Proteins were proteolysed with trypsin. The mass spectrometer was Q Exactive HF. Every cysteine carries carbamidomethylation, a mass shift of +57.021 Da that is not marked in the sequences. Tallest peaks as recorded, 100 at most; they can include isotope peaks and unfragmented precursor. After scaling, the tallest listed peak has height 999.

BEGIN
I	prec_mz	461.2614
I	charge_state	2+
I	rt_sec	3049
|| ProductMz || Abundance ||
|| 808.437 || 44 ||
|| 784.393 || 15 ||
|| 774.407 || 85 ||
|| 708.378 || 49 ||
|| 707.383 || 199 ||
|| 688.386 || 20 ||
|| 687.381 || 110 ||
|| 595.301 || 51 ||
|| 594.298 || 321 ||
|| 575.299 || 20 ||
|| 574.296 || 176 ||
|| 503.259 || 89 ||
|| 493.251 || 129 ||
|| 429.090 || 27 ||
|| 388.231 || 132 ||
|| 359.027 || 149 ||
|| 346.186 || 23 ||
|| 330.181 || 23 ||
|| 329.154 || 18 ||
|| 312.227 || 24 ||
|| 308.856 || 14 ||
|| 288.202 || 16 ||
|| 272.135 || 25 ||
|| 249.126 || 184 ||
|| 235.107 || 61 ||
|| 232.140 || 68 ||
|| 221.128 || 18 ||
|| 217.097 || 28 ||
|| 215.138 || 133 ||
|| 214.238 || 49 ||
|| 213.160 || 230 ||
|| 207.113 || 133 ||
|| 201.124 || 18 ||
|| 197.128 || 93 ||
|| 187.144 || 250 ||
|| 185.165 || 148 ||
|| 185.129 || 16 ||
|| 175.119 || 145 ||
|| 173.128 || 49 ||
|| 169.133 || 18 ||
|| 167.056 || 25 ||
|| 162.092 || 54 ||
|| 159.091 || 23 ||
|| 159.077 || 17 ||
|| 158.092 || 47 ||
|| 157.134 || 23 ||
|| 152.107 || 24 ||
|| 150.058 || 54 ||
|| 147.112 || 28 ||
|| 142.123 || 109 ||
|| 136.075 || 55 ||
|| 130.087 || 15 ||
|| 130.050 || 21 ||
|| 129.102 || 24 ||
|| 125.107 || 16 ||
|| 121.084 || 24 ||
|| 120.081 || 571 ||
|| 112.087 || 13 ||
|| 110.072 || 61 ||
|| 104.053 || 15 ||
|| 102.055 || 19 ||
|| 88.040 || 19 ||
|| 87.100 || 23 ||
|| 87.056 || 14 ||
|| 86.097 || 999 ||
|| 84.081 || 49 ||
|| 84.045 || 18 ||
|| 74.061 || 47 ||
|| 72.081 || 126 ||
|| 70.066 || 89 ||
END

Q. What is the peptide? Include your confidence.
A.
1) LTITFNGR: 99%

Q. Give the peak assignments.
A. 74.061: Imm-T | 86.097: Imm-L/I | 87.056: Imm-N | 87.100: Imm-L/I isotope | 112.087: Imm-R-NH3 | 120.081: Imm-F | 121.084: Imm-F isotope | 158.092: y1-NH3+ | 175.119: y1+ | 187.144: a2+ | 197.128: b2-H2O+ | 215.138: b2+ | 232.140: y2+ | 329.154: y3-NH3+ | 346.186: y3+ | 493.251: y4+ | 594.298: y5+ | 595.301: y5+ isotope | 707.383: y6+ | 808.437: y7+
Probable co-eluting peptide: FSLADVNR (2+, m/z 461.24): 235.107: b2+ | 388.231: y3+ | 503.259: y4+ | 574.296: y5+ | 687.381: y6+ | 774.407: y7+